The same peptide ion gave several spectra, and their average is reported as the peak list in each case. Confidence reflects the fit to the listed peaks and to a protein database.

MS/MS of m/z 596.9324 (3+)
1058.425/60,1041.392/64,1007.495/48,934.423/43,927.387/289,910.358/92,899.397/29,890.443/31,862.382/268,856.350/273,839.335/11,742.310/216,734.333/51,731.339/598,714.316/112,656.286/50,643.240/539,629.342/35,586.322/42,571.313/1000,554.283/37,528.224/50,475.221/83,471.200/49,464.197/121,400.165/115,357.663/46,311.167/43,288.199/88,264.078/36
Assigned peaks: {"y2+ +LR": 288.199, "y5+ +PAD": 571.313, "y6+ +C[Carbamidomethyl]": 731.339, "y7+ +M": 862.382, "b4+": 400.165, "b5+ +A": 471.200, "b6+ +G": 528.224, "b7+ +D": 643.240, "b8+ +V": 742.310, "b9+ +N": 856.350, "b10+ +A": 927.387, "b11+ +M": 1058.425, "y5-NH3+": 554.283, "y6-NH3+": 714.316, "y6-NH3++": 357.663, "b9-NH3+": 839.335, "b10-NH3+": 910.358, "b11-NH3+": 1041.392, "a10+": 899.397}
Putative peptide: PAAC[Carbamidomethyl]AGDVNAMC[Carbamidomethyl]PADLR
Confidence: confident
Monoisotopic mass: 1787.7753 Da
Matched intensity: 87%
Order not shown by the fragments: P1-C4, P13-D15, L16-R17

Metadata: Sample species: Zea mays. Fragmentation | CID.